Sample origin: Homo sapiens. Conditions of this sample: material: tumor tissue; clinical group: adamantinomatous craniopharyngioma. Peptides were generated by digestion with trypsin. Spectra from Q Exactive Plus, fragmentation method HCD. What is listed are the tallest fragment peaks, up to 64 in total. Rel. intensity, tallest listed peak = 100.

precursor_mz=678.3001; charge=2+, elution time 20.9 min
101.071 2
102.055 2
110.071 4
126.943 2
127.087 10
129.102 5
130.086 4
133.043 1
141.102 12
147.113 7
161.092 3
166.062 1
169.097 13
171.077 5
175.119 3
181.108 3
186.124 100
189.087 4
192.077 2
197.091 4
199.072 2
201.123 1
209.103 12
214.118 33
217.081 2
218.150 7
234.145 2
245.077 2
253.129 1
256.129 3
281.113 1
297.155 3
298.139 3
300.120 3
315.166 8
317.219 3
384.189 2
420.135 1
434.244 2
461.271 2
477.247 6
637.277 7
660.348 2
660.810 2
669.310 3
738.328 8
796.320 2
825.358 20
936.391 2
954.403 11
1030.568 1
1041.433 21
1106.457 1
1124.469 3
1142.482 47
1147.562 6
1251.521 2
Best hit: NVTSESTC[+57.0215]C[+57.0215]VAK [secure, 99%]
Chemical formula: C52H90N16O22S2; Calculated monoisotopic mass: 1354.5857 Da; Mass error: -0.0 ppm; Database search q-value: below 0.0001; Organism: Homo sapiens; Neutral mass: 1354.586 Da
Ions assigned:
101.071 2 unknown
102.055 2 immonium E
110.071 4 unknown
126.943 2 unknown
127.087 10 unknown
129.102 5 y1-H2O
130.086 4 y1-NH3
133.043 1 immonium C(cam)
141.102 12 unknown
147.113 7 y1
161.092 3 internal TS-CO
166.062 1 unknown
169.097 13 unknown
171.077 5 internal TS-H2O
175.119 3 unknown
181.108 3 unknown
186.124 100 a2
189.087 4 internal TS
192.077 2 unknown
197.091 4 b2-NH3
199.072 2 internal SE-H2O
201.123 1 y2-NH3
209.103 12 unknown
214.118 33 b2
217.081 2 internal SE
218.150 7 y2
234.145 2 unknown
245.077 2 unknown
253.129 1 unknown
256.129 3 unknown
281.113 1 unknown
297.155 3 b3-H2O
298.139 3 b3-NH3
300.120 3 unknown
315.166 8 b3
317.219 3 y3
384.189 2 b4-H2O
420.135 1 internal C[+57.0215]C[+57.0215]V
434.244 2 unknown
461.271 2 unknown
477.247 6 y4
637.277 7 y5
660.348 2 unknown
660.810 2 unknown
669.310 3 unknown
738.328 8 y6
796.320 2 unknown
825.358 20 y7
936.391 2 y8-H2O
954.403 11 y8
1030.568 1 unknown
1041.433 21 y9
1106.457 1 unknown
1124.469 3 y10-H2O
1142.482 47 y10
1147.562 6 unknown
1251.521 2 unknown